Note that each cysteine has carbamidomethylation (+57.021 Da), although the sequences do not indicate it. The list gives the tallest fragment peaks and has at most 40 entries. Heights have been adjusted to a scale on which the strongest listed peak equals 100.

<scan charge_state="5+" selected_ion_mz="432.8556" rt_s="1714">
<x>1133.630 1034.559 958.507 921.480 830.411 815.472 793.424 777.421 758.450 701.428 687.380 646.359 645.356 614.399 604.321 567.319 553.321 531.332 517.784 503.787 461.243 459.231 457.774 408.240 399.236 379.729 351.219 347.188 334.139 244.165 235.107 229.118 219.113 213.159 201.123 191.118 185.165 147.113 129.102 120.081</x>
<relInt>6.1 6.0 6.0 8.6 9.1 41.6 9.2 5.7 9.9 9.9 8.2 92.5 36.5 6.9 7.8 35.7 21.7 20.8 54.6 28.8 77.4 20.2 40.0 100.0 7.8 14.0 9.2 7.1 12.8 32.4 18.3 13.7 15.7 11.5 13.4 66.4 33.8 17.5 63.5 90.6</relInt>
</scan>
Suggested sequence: LDKAQIHDLVLVGGSTRIPK, 0.99
Error: -0.5 ppm; Share of listed intensity explained: 56%; Taxon: Homo sapiens; Measured neutral mass: 2159.242 Da; Order not fixed by the main ion series: L1-D2, K3-D8, T16-I18
Annotated peaks: 129.102 (y1-H2O+); 147.113 (y1+); 185.165 (internal LV-CO); 201.123 (a2+); 213.159 (internal LV); 229.118 (b2+); 244.165 (y2+); 351.219 (y6++); 379.729 (y7++); 399.236 (y8-H2O++); 408.240 (y8++); 457.774 (y9++); 461.243 (b8++); 517.784 (b9++); 567.319 (b10++); 614.399 (y5+); 701.428 (y6+); 758.450 (y7+); 815.472 (y8+); 921.480 (b8+); 1034.559 (b9+); 1133.630 (b10+)

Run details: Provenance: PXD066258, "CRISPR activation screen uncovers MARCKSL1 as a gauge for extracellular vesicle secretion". The sample was obtained from Homo sapiens. enzyme=trypsin. For these spectra the fragmentation method was HCD.